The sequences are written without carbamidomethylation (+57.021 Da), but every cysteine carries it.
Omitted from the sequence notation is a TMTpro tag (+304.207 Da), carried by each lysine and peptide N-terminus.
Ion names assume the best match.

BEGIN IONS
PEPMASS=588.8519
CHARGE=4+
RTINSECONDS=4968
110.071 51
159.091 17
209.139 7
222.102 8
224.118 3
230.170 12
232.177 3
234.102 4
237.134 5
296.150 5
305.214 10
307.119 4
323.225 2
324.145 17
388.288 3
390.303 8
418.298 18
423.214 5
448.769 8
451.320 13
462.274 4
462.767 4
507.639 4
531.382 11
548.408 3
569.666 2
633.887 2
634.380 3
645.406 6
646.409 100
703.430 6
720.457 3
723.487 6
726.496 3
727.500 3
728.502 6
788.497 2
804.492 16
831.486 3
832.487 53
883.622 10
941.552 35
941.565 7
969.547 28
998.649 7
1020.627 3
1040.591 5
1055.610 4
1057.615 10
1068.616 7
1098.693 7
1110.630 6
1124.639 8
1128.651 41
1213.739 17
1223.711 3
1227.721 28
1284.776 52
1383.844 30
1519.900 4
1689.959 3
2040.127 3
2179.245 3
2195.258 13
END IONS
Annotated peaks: y1 at 451.320; y2 at 883.622; y3 at 998.649; y5 at 1213.739; y6 at 1284.776; y7 at 1383.844; y8^3 at 507.639; y9^3 at 569.666; b1 at 418.298; b2 at 531.382; b3 at 646.409; b4 at 832.487; b5 at 969.547; b6 at 1068.616; y6-H2O^2 at 633.887; y6-NH3^2 at 634.380; y9-NH3 at 1689.959; a1 at 390.303; a4 at 804.492; a5 at 941.552; HV-CO internal at 209.139; HV internal at 237.134; WH-CO internal at 296.150; WH internal at 324.145; WHV internal at 423.214; immonium H at 110.071; immonium W at 159.091; tag ion at 305.214
Peptide call: ILDWHVANTDKK
Est. probability: 0.99
Mods: only the fixed ones
Calculated monoisotopic mass: 2351.3783 Da
Mass error: +0.1 ppm
Matched intensity: 69%
Bonds covered: 10 of 11
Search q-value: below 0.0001
From protein: Transaldolase (Taldo1, Q93092)
Measured neutral mass: 2351.378 Da
Stretches of unproven order: N8-T9

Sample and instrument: The biological source of the sample is Mus musculus. The sample: material: chondrocytes; extract: total protein (unenriched); fraction: 06. Digestion: trypsin. The data come from Orbitrap Fusion Lumos.